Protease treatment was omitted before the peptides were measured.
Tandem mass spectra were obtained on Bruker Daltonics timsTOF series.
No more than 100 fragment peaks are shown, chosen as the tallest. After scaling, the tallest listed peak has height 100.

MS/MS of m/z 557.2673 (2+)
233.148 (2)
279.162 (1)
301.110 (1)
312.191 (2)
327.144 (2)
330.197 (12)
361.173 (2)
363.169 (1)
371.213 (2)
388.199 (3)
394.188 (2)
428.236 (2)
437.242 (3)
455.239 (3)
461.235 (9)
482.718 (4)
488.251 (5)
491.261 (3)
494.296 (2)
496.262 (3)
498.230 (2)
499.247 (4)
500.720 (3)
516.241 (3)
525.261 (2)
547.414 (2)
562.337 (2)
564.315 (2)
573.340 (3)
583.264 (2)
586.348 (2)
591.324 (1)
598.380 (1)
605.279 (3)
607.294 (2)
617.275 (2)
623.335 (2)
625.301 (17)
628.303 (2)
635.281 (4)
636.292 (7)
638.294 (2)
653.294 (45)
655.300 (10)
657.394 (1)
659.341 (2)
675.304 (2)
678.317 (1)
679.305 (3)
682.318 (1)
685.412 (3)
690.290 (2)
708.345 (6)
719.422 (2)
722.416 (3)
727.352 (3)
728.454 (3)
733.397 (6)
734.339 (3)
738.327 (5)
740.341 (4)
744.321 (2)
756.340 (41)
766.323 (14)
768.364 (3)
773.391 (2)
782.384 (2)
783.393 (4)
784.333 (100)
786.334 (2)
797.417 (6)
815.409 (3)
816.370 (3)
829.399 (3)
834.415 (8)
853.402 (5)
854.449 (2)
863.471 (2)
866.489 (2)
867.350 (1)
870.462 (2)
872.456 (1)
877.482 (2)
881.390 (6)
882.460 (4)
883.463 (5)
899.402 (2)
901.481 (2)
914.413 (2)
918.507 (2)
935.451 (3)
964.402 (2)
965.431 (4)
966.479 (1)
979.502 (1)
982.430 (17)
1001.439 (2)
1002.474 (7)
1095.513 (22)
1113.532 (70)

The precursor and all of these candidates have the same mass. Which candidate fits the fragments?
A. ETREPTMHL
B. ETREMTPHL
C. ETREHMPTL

Answer: C, ETREHMPTL. The number of matched b and y ions is 4 for A, 4 for B and 11 for C.

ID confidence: near certain
Fragment ions: 233.148 is y2, 312.191 is y3-H2O, 327.144 is b5++, 330.197 is y3, 461.235 is y4, 482.718 is b8-H2O++, 498.230 is b4-H2O, 516.241 is b4, 625.301 is a5, 635.281 is b5-H2O, 636.292 is b5-NH3, 653.294 is b5, 727.352 is y6, 756.340 is a6, 766.323 is b6-H2O, 784.333 is b6, 853.402 is a7, 881.390 is b7, 883.463 is y7, 964.402 is b8-H2O, 965.431 is b8-NH3, 966.479 is y8-H2O, 982.430 is b8, 1113.532 is parent